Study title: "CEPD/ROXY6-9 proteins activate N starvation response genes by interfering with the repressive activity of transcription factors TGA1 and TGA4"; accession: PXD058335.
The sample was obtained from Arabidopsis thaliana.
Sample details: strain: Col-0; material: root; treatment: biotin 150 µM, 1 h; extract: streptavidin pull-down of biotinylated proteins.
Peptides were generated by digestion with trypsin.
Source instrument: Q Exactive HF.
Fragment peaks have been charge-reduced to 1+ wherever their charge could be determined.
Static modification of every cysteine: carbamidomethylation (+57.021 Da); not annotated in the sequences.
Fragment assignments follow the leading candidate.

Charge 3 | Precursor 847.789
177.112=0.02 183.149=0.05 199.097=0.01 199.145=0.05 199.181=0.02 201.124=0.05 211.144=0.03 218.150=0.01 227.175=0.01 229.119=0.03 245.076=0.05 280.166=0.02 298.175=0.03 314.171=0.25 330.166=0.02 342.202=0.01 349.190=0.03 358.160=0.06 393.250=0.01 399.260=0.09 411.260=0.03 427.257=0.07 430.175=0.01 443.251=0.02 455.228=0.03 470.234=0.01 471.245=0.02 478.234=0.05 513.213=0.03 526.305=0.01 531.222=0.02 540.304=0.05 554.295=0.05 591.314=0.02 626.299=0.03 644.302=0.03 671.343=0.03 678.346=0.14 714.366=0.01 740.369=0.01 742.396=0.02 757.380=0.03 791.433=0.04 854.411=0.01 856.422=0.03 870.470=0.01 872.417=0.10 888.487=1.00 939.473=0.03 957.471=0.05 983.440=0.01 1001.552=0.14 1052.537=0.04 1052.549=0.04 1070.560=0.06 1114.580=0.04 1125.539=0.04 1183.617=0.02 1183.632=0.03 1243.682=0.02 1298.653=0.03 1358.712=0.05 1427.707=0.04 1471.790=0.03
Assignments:
218.15  y2
349.19  y3
478.23  y4
591.31  y5
678.35  y6
791.43  y7
888.49  y8
1001.55  y9
1243.68  y11
1358.71  y12
1471.79  y13
1114.58  y20^2
199.15  b2
314.17  b3
427.26  b4
856.42  b8
957.47  b9
1070.56  b10
1183.63  b11
1298.65  b12
1427.71  b13
201.12  y2-NH3
870.47  y8-H2O
671.34  y12-NH3^2
939.47  b9-H2O
1052.55  b10-H2O
399.26  a4
183.15  IP-CO internal
199.18  IL-CO internal
211.14  IP internal
227.18  IL internal
229.12  DI internal
245.08  DE internal
280.17  PIS-H2O internal
298.18  PIS internal
330.17  SIE internal
342.20  ILD internal
358.16  LDE internal
411.26  LPIS internal
430.18  PNSM internal
443.25  TILD internal
471.25  ILDE internal
531.22  PNSMT internal
540.30  PISIE internal
644.30  PNSMTI internal
Interpretation: VVDIPNSMTILDELLPISIEMAK
Estimated probability: 99%
Modifications: none
Formula: C113H193N25O36S2
Cleavages seen: 17 of 22